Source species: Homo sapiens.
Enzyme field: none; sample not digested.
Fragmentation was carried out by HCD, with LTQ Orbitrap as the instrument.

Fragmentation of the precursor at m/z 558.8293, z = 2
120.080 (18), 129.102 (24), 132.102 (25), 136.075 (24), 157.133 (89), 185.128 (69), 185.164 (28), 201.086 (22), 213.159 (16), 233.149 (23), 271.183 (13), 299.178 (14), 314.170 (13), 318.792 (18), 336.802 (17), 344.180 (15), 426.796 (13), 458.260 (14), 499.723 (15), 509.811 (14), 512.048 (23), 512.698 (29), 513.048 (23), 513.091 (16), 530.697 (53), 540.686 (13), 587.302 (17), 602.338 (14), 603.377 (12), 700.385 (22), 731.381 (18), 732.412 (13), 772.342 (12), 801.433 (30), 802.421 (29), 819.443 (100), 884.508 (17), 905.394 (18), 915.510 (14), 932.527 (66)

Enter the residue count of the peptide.
Number of residues: 10.

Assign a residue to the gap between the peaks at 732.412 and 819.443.
The gap amounts to 87.031; the matching residue is serine (S) at residue mass 87.032.

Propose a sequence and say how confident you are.
ALISEKLETL
Match confidence: very strong, 99%
Competing matches: -

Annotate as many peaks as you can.
132.102 [y1], 157.133 [a2], 185.128 [b2], 233.149 [y2], 344.180 [y3-H2O], 458.260 [ISEK internal], 732.412 [y6], 801.433 [y7-H2O], 802.421 [y7-NH3], 819.443 [y7], 884.508 [b8], 932.527 [y8]

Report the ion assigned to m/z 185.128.
m/z 185.128 represents b2, namely the first 2 residues (AL), charge 1+.